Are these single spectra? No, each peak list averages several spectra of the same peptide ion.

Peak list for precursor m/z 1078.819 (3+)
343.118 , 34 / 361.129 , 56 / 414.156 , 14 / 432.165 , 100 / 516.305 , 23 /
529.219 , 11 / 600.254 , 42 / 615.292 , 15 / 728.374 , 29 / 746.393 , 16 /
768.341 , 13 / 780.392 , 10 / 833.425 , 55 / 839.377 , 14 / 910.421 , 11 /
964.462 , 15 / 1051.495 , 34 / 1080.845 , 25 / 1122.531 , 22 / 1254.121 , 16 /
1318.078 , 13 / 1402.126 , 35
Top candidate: [Acetyl]-SSSGAPAPAAAMAVDDAEDDQLASMSTEDIIR
Reliability: probable, 90%
Modifications: acetylation on the N-terminus
Formula: C131H212N36O55S2
Share of listed intensity explained: 84%
Bond coverage: 13 of 31
Fragment matches: 516.305 = y4; 746.393 = y6; 833.425 = y7; 964.462 = y8; 1051.495 = y9; 1122.531 = y10; 1318.078 = y25++; 1402.126 = y27++; 361.129 = b4; 432.165 = b5; 529.219 = b6; 600.254 = b7; 768.341 = b9; 839.377 = b10; 910.421 = b11; 343.118 = b4-H2O; 414.156 = b5-H2O

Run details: The sample material stems from Zea mays. The technique used to fragment the peptides was CID.